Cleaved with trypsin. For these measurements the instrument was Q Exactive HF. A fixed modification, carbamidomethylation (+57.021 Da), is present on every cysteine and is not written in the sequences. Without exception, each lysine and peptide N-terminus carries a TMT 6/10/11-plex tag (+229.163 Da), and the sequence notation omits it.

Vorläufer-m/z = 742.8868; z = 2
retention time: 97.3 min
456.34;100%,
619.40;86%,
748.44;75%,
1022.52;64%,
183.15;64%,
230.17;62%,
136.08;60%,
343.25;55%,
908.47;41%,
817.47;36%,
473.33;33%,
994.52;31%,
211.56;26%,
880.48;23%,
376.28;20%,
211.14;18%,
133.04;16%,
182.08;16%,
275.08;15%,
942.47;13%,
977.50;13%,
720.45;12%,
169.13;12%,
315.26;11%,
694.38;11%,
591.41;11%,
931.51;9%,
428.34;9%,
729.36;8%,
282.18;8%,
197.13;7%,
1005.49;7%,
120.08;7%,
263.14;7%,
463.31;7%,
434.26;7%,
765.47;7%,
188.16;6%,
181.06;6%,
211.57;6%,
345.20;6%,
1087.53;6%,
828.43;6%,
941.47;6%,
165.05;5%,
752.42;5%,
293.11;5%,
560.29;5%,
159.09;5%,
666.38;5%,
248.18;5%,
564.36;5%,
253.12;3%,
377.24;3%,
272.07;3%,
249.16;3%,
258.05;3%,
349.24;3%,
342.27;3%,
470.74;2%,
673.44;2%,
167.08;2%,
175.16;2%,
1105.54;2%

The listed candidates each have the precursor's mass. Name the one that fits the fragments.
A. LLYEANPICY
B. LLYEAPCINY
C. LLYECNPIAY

C

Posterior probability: 99%
Marked peaks:
182.08	y1
253.12	y2
343.25	b1
456.34	b2
619.40	b3
748.44	b4
908.47	b5
1022.52	b6
1005.49	b6-NH3
315.26	a1
428.34	a2
591.41	a3
720.45	a4
880.48	a5
994.52	a6
183.15	internal PI-CO
211.14	internal PI
275.08	internal CN
282.18	internal PIA
293.11	internal YE
133.04	imm(C(cam))
136.08	imm(Y)
230.17	cleaved tag